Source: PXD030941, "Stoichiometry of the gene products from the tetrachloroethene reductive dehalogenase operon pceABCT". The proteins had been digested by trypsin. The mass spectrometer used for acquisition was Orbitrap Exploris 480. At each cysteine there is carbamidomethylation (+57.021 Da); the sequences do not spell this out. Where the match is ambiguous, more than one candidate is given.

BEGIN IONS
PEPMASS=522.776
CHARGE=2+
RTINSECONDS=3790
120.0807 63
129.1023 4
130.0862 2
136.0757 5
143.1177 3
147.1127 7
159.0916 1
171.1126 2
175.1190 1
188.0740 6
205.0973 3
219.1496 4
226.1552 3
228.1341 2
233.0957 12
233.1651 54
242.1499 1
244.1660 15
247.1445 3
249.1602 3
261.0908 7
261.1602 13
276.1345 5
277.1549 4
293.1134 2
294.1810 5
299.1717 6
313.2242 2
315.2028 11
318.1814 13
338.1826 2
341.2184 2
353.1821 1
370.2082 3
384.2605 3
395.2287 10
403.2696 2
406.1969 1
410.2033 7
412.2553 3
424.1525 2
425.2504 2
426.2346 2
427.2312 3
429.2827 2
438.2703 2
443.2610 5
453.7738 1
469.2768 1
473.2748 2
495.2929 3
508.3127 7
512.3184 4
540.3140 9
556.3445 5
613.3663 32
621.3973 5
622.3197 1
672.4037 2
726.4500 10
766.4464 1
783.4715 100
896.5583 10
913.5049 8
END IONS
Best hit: MEYIITFK
Confidence: very high
Molecular formula: C50H77N9O13S
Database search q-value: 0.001
Measured neutral mass: 1043.537 Da
Peak labels: 120.08 imm. F, 129.10 y1-H2O, 130.09 y1-NH3, 136.08 imm. Y, 147.11 y1, 233.10 a2, 261.09 b2, 277.15 y2-NH3, 294.18 y2, 395.23 y3, 406.20 int. EYI, 424.15 b3, 508.31 y4, 621.40 y5, 766.45 y6-H2O, 913.50 y7